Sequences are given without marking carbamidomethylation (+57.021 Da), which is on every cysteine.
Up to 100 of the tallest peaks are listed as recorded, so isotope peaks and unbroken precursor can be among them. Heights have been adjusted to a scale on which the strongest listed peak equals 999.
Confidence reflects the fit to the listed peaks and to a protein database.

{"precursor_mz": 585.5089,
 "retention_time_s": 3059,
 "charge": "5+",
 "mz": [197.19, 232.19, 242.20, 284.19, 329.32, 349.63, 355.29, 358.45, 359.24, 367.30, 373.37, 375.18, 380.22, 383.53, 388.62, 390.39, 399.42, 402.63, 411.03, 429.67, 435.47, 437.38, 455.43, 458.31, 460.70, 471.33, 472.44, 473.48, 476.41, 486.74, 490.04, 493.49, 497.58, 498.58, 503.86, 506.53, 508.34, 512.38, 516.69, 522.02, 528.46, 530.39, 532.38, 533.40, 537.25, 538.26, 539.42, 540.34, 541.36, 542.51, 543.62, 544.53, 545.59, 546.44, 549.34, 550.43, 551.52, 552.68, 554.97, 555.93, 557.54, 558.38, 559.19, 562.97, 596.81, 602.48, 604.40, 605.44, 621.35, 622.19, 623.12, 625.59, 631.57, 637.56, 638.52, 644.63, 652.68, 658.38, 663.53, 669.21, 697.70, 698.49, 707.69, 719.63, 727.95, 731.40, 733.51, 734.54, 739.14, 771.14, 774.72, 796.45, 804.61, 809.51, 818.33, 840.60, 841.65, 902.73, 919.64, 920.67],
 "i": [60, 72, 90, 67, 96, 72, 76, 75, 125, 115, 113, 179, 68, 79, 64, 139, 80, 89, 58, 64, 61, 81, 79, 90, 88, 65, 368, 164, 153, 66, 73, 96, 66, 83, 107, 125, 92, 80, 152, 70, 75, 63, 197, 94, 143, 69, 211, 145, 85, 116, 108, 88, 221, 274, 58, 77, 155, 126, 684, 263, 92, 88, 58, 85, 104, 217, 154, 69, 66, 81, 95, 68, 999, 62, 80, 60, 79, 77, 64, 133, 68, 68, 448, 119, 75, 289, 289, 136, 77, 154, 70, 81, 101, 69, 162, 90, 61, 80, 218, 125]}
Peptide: KVFTQEADLSGITDDHKLEVSQVVHK - secure, 99%
Molecular formula: C128H207N35O43
Calculated mass: 2922.5087 Da
Error: -0.2 ppm
Intensity explained: 25%
Backbone bonds with an ion: 9 of 25
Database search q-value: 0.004
Neutral mass: 2922.508 Da
Order taken from the database: K1-T4, S10-I12, T13-E19, V20-V24, H25-K26
Peak labels:
mz,ion
284.19,y2
796.45,y7
818.33,y14²⁺
631.57,y17³⁺
707.69,y19³⁺
476.41,b4
604.40,b5
733.51,b6
367.30,b6²⁺
804.61,b7
919.64,b8
605.44,b5 M+1
734.54,b6 M+1
920.67,b8 M+1

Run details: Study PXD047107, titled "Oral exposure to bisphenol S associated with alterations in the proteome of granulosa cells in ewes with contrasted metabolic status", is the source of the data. Organism: Ovis aries. The study examines how chronic oral bisphenol S exposure (0 or 50 µg/kg/day) affects the granulosa cell proteome of ewes on restricted or well-fed diets, in a 2x2 design with 4 pooled biological replicates per group. The sample: strain: Ile-de-France; material: granulosa cells from preovulatory follicles; fraction: gel band 1. Enzyme: trypsin. Spectra from LTQ Orbitrap Velos. Fragment tolerance: 0.5 m/z.